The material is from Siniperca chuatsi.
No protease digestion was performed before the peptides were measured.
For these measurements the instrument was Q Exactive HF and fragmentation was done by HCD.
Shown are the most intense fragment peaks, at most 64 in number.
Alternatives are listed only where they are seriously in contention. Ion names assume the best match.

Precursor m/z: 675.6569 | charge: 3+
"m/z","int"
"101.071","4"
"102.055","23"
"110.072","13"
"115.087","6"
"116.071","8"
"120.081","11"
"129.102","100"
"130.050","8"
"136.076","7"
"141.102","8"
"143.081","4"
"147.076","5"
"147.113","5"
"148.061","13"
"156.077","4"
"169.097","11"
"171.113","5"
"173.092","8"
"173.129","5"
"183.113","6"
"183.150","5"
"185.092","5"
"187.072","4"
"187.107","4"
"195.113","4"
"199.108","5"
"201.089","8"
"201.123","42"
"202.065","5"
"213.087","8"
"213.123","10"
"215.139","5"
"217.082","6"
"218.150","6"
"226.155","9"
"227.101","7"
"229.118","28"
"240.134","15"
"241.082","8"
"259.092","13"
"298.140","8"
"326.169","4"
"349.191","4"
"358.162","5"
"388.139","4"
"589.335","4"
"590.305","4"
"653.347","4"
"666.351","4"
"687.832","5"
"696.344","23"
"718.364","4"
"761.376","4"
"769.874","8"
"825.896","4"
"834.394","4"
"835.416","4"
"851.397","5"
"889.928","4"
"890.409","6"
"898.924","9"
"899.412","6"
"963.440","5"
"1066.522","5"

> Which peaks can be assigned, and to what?
ion	m/z
y1 +K	147.113
y2 +A	218.150
y3 +M	349.191
y7	851.397
y9 +SK	1066.522
y10++ +L	590.305
y12++ +PD	696.344
y13++ +F	769.874
y14++ +E	834.394
y15++ +E	898.924
y16++ +E	963.440
b2 +VE	229.118
b3 +E	358.162
y1-H2O	129.102
y12-NH3++	687.832
y13-NH3++	761.376
y14-NH3++	825.896
y15-H2O++	889.928
y15-NH3++	890.409
a2	201.123
int PDL	326.169
imm E	102.055
imm H	110.072
imm F	120.081

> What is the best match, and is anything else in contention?
VEEEFPDLSKHNNHMAK
Est. probability: 0.99

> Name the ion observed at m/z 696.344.
The ion at m/z 696.344 is y12++, corresponding to the last 12 residues (PDLSKHNNHMAK), charge 2+.